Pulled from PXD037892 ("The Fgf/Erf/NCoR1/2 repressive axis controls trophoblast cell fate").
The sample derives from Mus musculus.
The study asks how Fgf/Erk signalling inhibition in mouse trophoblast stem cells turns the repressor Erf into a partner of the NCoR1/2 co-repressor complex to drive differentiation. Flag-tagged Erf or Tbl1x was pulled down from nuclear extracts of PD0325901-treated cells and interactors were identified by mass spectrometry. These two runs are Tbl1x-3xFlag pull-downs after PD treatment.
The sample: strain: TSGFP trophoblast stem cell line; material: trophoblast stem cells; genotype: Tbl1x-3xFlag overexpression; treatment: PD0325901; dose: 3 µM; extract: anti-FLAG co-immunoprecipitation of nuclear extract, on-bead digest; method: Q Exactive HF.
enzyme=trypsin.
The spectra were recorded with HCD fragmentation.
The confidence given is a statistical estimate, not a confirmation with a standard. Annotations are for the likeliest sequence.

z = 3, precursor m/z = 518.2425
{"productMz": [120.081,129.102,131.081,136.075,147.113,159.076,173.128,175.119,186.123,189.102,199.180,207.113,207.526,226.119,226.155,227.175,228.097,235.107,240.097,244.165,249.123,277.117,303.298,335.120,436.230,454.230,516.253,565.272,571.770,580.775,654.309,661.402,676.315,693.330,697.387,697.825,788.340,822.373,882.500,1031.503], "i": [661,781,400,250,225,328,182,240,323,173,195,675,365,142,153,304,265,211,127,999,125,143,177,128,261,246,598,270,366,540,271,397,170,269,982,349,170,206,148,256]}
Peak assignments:
147.113  y1
244.165  y2
697.387  y6
882.500  y8
1031.503  y9
516.253  y9^2
580.775  y10^2
654.309  y11^2
697.825  y12^2
159.076  b2
129.102  y1-H2O
226.155  y2-H2O
571.770  y10-H2O^2
228.097  b3-H2O
131.081  a2
186.123  int GK
207.113  int SF-CO
226.119  int PQ
235.107  int SF
249.123  int FE-CO
277.117  int FE
335.120  int C(+45.99)GK
454.230  int PQVE
120.081  imm. F
Ranked matches:
1) ASSFEC(+45.99)GKPQVEPK [near certain]
Formula: C66H105N17O22S2
Theoretical neutral mass: 1551.7062 Da
Error: -0.3 ppm
Intensity explained: 71%
Taxon: Mus musculus
Measured neutral mass: 1551.706 Da
Specificity: one end was not made by the enzyme
Order taken from the database: A1-S2, G7-K8, P9-E12